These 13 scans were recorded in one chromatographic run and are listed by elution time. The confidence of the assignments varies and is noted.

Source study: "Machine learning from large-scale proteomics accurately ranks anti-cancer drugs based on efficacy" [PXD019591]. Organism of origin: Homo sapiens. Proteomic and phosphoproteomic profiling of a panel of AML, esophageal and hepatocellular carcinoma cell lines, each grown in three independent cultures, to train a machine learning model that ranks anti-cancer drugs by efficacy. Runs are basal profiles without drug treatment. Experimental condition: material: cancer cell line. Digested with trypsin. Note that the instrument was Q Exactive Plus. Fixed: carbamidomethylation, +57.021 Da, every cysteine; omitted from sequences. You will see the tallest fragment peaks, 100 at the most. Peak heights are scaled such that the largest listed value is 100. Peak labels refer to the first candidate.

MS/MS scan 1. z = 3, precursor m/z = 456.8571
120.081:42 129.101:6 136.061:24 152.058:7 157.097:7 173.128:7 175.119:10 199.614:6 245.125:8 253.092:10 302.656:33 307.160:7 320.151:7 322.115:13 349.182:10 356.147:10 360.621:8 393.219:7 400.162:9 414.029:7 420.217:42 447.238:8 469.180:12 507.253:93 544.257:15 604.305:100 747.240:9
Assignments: 175.119 [y(1) +R] | 349.182 [y(3) +SS] | 420.217 [y(4) +A] | 507.253 [y(5) +S] | 604.305 [y(6) +P] | 302.656 [y(6)²⁺] | 400.162 [b(3) +FDH] | 245.125 [y(2)-NH3] | 469.180 [b(4)-H3PO4] | 253.092 [internal DH] | 120.081 [imm(F)]
Best match: FDHS(ph)PTPSASSR, high, 90%; else FDHSPT(ph)PSASSR, very low, 5%
Elemental formula: C54H82N17O23P; Calculated monoisotopic mass: 1367.5507 Da; Explained intensity: 71%; Bonds covered: 6 of 11; Protein match: Circadian locomoter output cycles protein kaput (CLOCK, O15516); Order taken from the database: F1-H3, S4-T6

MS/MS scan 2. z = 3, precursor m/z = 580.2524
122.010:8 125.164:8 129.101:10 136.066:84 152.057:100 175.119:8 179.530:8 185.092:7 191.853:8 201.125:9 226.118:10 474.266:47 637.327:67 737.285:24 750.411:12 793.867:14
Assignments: 175.119 [y(1) +R] | 474.266 [y(4) +GIE] | 637.327 [y(5) +Y] | 750.411 [y(6) +L] | 737.285 [b(7)-H3PO4]
Best match: (ac)-SESGHS(ph)QPGLYGIER, low, 40%; else (ac)-SES(ph)GHSQPGLYGIER, very low, 25%; else (ac)-S(ph)ESGHSQPGLYGIER, very low, 20%
Protein match: Nonsense-mediated mRNA decay factor SMG9 (SMG9, Q9H0W8)

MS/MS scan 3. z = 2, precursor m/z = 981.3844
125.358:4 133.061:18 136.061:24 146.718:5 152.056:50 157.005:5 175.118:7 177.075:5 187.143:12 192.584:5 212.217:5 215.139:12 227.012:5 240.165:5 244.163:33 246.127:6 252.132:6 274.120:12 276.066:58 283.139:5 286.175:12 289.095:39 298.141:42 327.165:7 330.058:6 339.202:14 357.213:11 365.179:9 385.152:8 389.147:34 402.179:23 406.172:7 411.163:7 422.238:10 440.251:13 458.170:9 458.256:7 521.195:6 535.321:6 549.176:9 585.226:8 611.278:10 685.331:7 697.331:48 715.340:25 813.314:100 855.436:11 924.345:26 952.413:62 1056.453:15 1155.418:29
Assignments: 244.163 [y(2) +PK] | 411.163 [y(3) +S(ph)] | 585.226 [y(5) +SS] | 813.314 [y(7) +PM] | 276.066 [b(2) +DC] | 389.147 [b(3) +L] | 549.176 [b(4) +C] | 715.340 [y(7)-H3PO4] | 924.345 [y(8)-NH3] | 1155.418 [y(10)-NH3] | 402.179 [internal LCQ]
Best match: DCLCQLCAQPMSSS(ph)PK, high, 85%
Elemental formula: C74H125N22O30PS4; Calculated monoisotopic mass: 1960.7552 Da; Explained intensity: 39%; Bonds covered: 7 of 15; Protein match: Actin-binding LIM protein 1 (ABLIM1, O14639); Order taken from the database: D1-C2, Q5-Q9, P10-M11, P15-K16

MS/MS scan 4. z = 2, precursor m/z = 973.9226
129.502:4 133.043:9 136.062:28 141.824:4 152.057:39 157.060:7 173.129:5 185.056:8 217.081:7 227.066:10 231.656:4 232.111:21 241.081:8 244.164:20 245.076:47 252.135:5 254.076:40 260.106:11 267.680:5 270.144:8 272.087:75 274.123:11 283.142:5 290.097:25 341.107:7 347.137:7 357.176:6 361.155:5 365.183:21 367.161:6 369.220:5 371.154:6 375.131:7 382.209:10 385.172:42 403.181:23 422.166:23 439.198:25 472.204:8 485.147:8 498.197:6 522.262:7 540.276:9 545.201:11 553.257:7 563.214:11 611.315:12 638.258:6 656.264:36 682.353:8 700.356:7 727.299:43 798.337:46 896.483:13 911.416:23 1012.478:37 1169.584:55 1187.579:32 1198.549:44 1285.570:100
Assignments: 244.164 [y(2) +PK] | 498.197 [y(4) +SS(ph)] | 656.264 [y(6) +GT] | 727.299 [y(7) +A] | 798.337 [y(8) +A] | 911.416 [y(9) +L] | 1012.478 [y(10) +T] | 1198.549 [y(12) +GE] | 1285.570 [y(13) +S] | 290.097 [b(3) +DSS] | 403.181 [b(4) +L] | 563.214 [b(5) +C] | 638.258 [y(6)-H2O] | 700.356 [y(8)-H3PO4] | 522.262 [y(11)-H3PO4²⁺] | 1187.579 [y(13)-H3PO4] | 185.056 [b(2)-H2O] | 272.087 [b(3)-H2O] | 385.172 [b(4)-H2O] | 545.201 [b(5)-H2O] | 232.111 [internal CV-CO] | 260.106 [internal CV] | 274.123 [internal LC] | 347.137 [internal CVS] | 361.155 [internal SLC] | 133.043 [imm(C(cam))]
Best match: DSSLCVSGETLAAGTSS(ph)PK, moderate, 80%; else DSSLCVSGETLAAGTS(ph)SPK, very low, 20%
Protein match: TATA element modulatory factor (TMF1, P82094)

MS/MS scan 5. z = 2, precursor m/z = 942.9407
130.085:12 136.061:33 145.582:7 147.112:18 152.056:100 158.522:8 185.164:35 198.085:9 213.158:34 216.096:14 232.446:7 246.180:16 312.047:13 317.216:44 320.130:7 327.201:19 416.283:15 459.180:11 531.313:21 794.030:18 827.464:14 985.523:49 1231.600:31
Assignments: 147.112 [y(1) +K] | 246.180 [y(2) +V] | 317.216 [y(3) +A] | 416.283 [y(4) +V] | 531.313 [y(5) +D] | 213.158 [b(2) +LV] | 327.201 [b(3) +N] | 130.085 [y(1)-NH3] | 827.464 [y(8)-H3PO4] | 985.523 [y(10)-H3PO4] | 1231.600 [y(12)-H3PO4] | 185.164 [a(2)] | 198.085 [internal NT-H2O] | 216.096 [internal NT] | 459.180 [internal NTQD]
Best match: LVNTQDMSAS(ph)QVDVAVK, high, 90%; else LVNTQDMS(ph)ASQVDVAVK, very low, 10%
Elemental formula: C75H130N21O31PS; Calculated monoisotopic mass: 1883.8700 Da; Explained intensity: 64%; Bonds covered: 7 of 16; Protein match: Mismatch repair endonuclease PMS2 (PMS2, P54278); Order taken from the database: L1-V2, T4-V12

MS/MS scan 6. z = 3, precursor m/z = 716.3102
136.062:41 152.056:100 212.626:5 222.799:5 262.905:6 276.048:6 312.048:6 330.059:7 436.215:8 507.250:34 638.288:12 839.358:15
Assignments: 436.215 [y(4)] | 507.250 [y(5) +A] | 839.358 [y(8) +GQM(ox)]
Best match: AMTLS(ph)PQEEVAAGQM(ox)ASSSR, low, 50%; else AMT(ph)LSPQEEVAAGQM(ox)ASSSR, very low, 5%

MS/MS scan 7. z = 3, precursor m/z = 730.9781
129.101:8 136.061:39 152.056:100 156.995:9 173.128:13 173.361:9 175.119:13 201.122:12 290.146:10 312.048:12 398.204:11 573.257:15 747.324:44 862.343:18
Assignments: 175.119 [y(1) +R] | 290.146 [y(2) +D] | 573.257 [y(5) +GPE] | 747.324 [y(7) +SS] | 862.343 [y(8) +D] | 201.122 [b(2) +TV] | 398.204 [b(4)-H2O] | 173.128 [a(2)]
Best match: TVSQQSFDGVS(ph)LDSSGPEDR, low, 45%; else TVS(ph)QQSFDGVSLDSSGPEDR, very low, 25%; else TVSQQS(ph)FDGVSLDSSGPEDR, very low, 20%
Protein match: Bridge-like lipid transfer protein family member 3A (BLTP3A, Q6BDS2)

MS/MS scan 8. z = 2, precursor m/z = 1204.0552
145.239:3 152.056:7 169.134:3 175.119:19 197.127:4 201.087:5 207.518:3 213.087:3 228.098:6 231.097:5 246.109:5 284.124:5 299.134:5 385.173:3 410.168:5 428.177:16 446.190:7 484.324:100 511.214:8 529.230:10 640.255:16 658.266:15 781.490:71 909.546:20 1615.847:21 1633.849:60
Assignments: 175.119 [y(1) +R] | 484.324 [y(4) +PLV] | 781.490 [y(7) +PSL] | 909.546 [y(8) +Q] | 246.109 [b(3) +SGT] | 446.190 [b(5) +AE] | 1633.849 [y(15)-H3PO4] | 228.098 [b(3)-H2O] | 299.134 [b(4)-H2O] | 428.177 [b(5)-H2O] | 529.230 [b(6)-H2O] | 658.266 [b(7)-H2O] | 169.134 [internal PV-CO] | 197.127 [internal PV] | 201.087 [internal AE] | 213.087 [internal ET-H2O] | 231.097 [internal ET]
Best match: SGTAETEPVEQDSS(ph)QPSLPLVR, low, 45%; else SGTAETEPVEQDS(ph)SQPSLPLVR, low, 40%
Protein match: TP53-binding protein 1 (TP53BP1, Q12888)

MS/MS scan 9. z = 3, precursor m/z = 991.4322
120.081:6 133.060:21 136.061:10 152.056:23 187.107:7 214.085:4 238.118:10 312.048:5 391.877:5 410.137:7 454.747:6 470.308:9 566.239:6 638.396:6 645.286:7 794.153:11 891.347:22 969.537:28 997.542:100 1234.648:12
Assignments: 133.060 [y(1) +N] | 470.308 [b(4)] | 638.396 [b(6) +PA] | 997.542 [b(11)] | 454.747 [b(10)-H2O²⁺] | 1234.648 [b(14)-H3PO4] | 410.137 [internal FM(ox)D] | 645.286 [internal PPSSEF] | 120.081 [imm(F)]
Best match: RLLSPAGSSGAPAS(ph)PACSSPPSSEFM(ox)DVN, very low, 35%; else RLLSPAGSSGAPASPACSS(ph)PPSSEFM(ox)DVN, very low, 15%

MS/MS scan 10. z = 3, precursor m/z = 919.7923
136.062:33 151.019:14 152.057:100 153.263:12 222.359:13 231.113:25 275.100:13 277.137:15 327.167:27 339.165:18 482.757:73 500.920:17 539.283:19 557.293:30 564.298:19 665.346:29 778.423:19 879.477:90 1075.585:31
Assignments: 564.298 [y(5)] | 665.346 [y(6) +T] | 778.423 [y(7) +L] | 879.477 [y(8) +T] | 327.167 [internal PQT] | 557.293 [internal PSATSL]
Best match: TTPSATSLPQTVVMTS(ph)PVTLTSQTTK, very low, 30%; else TT(ph)PSATSLPQTVVMTSPVTLTSQTTK, very low, 10%; else TTPSATSLPQTVVMT(ph)SPVTLTSQTTK, very low, 5%

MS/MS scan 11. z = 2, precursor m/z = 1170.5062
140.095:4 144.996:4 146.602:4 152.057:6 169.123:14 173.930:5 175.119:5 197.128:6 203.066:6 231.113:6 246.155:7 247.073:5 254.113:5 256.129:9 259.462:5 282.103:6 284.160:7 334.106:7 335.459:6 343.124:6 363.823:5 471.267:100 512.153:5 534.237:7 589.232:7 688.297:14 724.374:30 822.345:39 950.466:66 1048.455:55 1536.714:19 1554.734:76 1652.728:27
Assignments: 175.119 [y(1) +R] | 246.155 [y(2) +A] | 471.267 [y(5) +PGA] | 822.345 [y(8) +PSS(ph)] | 1048.455 [y(10) +PE] | 1652.728 [y(16)] | 589.232 [b(6)] | 688.297 [b(7) +V] | 724.374 [y(8)-H3PO4] | 950.466 [y(10)-H3PO4] | 1554.734 [y(16)-H3PO4] | 197.128 [internal PV] | 203.066 [internal DS] | 247.073 [internal MD] | 256.129 [internal PAS] | 284.160 [internal SPV] | 334.106 [internal MDS] | 534.237 [internal PASMF]
Best match: SAMDSPVPASMFAPEPSS(ph)PGAAR, high, 85%; else SAMDSPVPASMFAPEPS(ph)SPGAAR, very low, 5%
Elemental formula: C96H151N26O36PS2; Calculated monoisotopic mass: 2338.9963 Da; Explained intensity: 82%; Bonds covered: 7 of 22; Protein match: GTP-binding protein 1 (GTPBP1, O00178); Order taken from the database: S1-P6, P8-A13, P14-E15, P16-S18, P19-A21

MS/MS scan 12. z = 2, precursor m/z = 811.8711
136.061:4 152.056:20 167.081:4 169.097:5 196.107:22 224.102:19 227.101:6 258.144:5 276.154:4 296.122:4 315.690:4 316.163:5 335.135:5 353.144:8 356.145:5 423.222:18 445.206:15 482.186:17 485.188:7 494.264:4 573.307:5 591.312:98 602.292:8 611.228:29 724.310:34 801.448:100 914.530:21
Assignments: 276.154 [y(2) +EK] | 423.222 [y(3) +F] | 494.264 [y(4) +A] | 591.312 [y(5) +P] | 801.448 [y(7) +PL] | 914.530 [y(8) +L] | 258.144 [y(2)-H2O] | 573.307 [y(5)-H2O] | 224.102 [b(3)-H3PO4] | 353.144 [b(4)-H3PO4] | 482.186 [b(5)-H3PO4] | 611.228 [b(6)-H3PO4] | 724.310 [b(7)-H3PO4] | 169.097 [internal PA] | 227.101 [internal PE] | 316.163 [internal PAF] | 356.145 [internal PEE] | 445.206 [internal PAFE] | 485.188 [internal PEEE]
Best match: GS(ph)PEEELPLPAFEK, very high, 99%
Elemental formula: C70H108N15O27P; Calculated monoisotopic mass: 1621.7277 Da; Explained intensity: 85%; Bonds covered: 6 of 13; Protein match: Tight junction-associated protein 1 (TJAP1, Q5JTD0); Order taken from the database: G1-E6, P8-L9, E13-K14

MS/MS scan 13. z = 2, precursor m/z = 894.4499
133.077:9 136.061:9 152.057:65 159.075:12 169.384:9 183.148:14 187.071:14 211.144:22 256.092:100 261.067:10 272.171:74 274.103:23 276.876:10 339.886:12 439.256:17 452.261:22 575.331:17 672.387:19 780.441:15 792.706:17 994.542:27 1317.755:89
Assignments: 272.171 [y(2) +PR] | 187.071 [b(2) +DA] | 274.103 [b(3) +S] | 452.261 [y(4)-H3PO4] | 780.441 [y(7)-H3PO4] | 994.542 [y(9)-H3PO4] | 1317.755 [y(12)-H3PO4] | 256.092 [b(3)-H2O] | 159.075 [a(2)] | 183.148 [internal PL-CO] | 211.144 [internal PL] | 439.256 [internal PLID]
Best match: DASVPLIDVTNLPT(ph)PR, high, 90%
Elemental formula: C75H127N20O28P; Calculated monoisotopic mass: 1786.8866 Da; Explained intensity: 71%; Bonds covered: 3 of 15; Protein match: Exocyst complex component 4 (EXOC4, Q96A65); Order taken from the database: D1-A2, V4-T14, P15-R16